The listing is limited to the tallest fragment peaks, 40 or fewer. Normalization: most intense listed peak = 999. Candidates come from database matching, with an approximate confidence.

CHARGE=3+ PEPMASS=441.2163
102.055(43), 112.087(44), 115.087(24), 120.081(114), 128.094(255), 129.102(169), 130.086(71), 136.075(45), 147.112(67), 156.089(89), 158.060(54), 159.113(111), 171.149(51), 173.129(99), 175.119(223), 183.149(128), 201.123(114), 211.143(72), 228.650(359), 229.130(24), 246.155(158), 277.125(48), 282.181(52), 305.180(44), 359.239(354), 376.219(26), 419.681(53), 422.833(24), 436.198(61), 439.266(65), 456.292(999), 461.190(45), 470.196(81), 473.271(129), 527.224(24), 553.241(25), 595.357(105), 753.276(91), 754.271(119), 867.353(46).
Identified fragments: y1 (175.119); y2 (246.155); y3 (359.239); y4 (456.292); y4^2 (228.650); y2-NH3 (229.130); y4-NH3 (439.266); internal IP-CO (183.149); internal IP (211.143); internal PLA (282.181); imm(E) (102.055); imm(R-NH3) (112.087)
Matches:
- DLKVEDIPLAR, carrying an iron(III) ion in place of three protons (+52.911 Da) at an undetermined site (high)

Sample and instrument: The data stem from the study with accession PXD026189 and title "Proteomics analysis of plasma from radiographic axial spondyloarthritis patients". Source species: Homo sapiens. The digesting enzyme was trypsin. Mass spectrometer: Q Exactive HF.